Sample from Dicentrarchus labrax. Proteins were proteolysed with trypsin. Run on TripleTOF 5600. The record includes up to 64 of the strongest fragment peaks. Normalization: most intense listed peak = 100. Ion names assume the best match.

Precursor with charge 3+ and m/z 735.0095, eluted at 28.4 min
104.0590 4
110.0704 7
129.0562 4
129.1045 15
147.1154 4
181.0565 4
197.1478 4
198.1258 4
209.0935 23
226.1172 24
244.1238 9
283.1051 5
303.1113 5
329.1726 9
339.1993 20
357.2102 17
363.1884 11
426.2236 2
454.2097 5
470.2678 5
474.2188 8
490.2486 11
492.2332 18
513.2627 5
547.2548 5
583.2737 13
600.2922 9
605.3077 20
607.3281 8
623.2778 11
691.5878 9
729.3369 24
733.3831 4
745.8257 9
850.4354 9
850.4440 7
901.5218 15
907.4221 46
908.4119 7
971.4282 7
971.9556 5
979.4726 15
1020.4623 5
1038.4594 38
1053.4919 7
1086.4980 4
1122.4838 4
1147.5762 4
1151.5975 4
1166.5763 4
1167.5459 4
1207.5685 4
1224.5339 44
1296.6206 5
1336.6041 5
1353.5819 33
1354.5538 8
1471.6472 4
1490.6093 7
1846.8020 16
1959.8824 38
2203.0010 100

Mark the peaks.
[(110.07, "imm. H"), (147.12, "y1"), (226.12, "b2-H2O"), (303.11, "internal-C[Propionamide]Q"), (339.20, "b3-H2O"), (357.21, "b3"), (363.19, "y3"), (454.21, "y7++"), (474.22, "y4-H2O"), (490.25, "b8++"), (492.23, "y4"), (583.27, "b5-NH3"), (600.29, "b5"), (605.31, "y5"), (729.34, "precursor-NH3+++"), (733.38, "y6"), (745.83, "y11++"), (850.44, "b7"), (907.42, "y7"), (971.43, "y15-H2O++"), (971.96, "y15-NH3++"), (979.47, "b8"), (1020.46, "y8-H2O"), (1038.46, "y8"), (1224.53, "y9"), (1296.62, "b10"), (1353.58, "y10"), (1846.80, "y14"), (1959.88, "y15")]

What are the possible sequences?
DKINELHEWMC[Propionamide]QLESEK
Match confidence: 99%

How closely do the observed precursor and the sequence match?
The error is -0.8 ppm relative to the theoretical m/z of 735.0101.

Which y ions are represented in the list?
y1, y3, y4, y5, y6, y7, y8, y9, y10, y11, y14 and y15.

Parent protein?
Troponin T type 3a (skeletal, fast) (tnnt3a, A0A8C4NRE8), residues 230 to 246.